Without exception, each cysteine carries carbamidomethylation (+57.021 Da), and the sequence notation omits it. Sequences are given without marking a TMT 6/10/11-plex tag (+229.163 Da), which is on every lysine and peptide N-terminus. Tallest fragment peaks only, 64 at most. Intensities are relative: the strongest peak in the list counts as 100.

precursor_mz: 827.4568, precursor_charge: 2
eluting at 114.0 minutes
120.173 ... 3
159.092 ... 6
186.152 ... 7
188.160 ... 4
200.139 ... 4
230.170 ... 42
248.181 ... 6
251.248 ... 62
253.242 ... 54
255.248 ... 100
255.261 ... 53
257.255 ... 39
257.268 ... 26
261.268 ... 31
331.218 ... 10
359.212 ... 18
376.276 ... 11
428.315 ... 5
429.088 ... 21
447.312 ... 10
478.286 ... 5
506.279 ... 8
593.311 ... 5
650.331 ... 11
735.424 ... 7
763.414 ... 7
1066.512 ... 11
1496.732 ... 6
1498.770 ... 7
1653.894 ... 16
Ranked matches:
1. EFSGLGNCLAK (confidence 90%)
Modified residues: only the fixed ones
Monoisotopic mass: 1652.8962 Da
Precursor mass error: +1.7 ppm
Share of listed intensity explained: 25%
Bonds covered: 7 of 10
Precursor neutral mass: 1652.899 Da
Residues whose order the peaks leave open: G6-L9
Matched peaks: y1+ +K = 376.28, y2+ +A = 447.31, b1+ +E = 359.21, b2+ +F = 506.28, b3+ +S = 593.31, b4+ +G = 650.33, b5+ +L = 763.41, a1+ = 331.22, a2+ = 478.29, a5+ = 735.42, parent+ = 1653.89, whole tag = 230.17

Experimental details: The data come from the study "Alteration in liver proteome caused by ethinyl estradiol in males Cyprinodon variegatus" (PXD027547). This one is from Cyprinodon variegatus. Recorded for this sample: run type: fraction series; material: liver; sex: male; TMT mix: 5 ethinyl estradiol 100 ng/L pools and 5 solvent control (DMSO) pools; time: 7 days exposure. Protease for the digest: trypsin. Data acquired on LTQ Orbitrap Elite.